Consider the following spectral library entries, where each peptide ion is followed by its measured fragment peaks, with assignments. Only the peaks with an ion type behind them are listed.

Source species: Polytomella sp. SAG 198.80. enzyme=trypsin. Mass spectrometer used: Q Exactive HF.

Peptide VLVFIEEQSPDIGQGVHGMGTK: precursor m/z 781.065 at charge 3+
1296.631, 100 <y13> | 971.471, 54 <y10> | 1383.659, 36 <y14> | 1084.549, 25 <y11> | 786.386, 20 <y8> | 630.299, 18 <y6> | 1199.569, 17 <y12> | 648.818, 16 <y13++> |
213.159, 13 <b2> | 747.359, 11 <y15-H2O++> | 493.242, 11 <y5> | 953.460, 8 <y10-H2O> | 914.453, 8 <y9> | 692.336, 7 <y14++> | 185.164, 6 <a2> | 312.227, 6 <b3> |
729.364, 5 <y7> | 612.287, 4 <y6-H2O> | 459.294, 4 <b4> | 360.228, 4 <LVF internal> | 247.143, 3 <VF internal> | 233.165, 3 <FI-CO internal> | 120.081, 3 <F immonium> | 568.273, 3 <PDIGQG internal> |
519.244, 2 <FIEE internal> | 261.159, 2 <FI internal> | 542.783, 2 <y11++> | 369.138, 2 <EEQ-H2O internal> | 390.201, 2 <FIE internal> | 219.149, 2 <VF-CO internal> | 387.149, 2 <EEQ internal> | 305.181, 2 <y3>
ID confidence: very high, 99%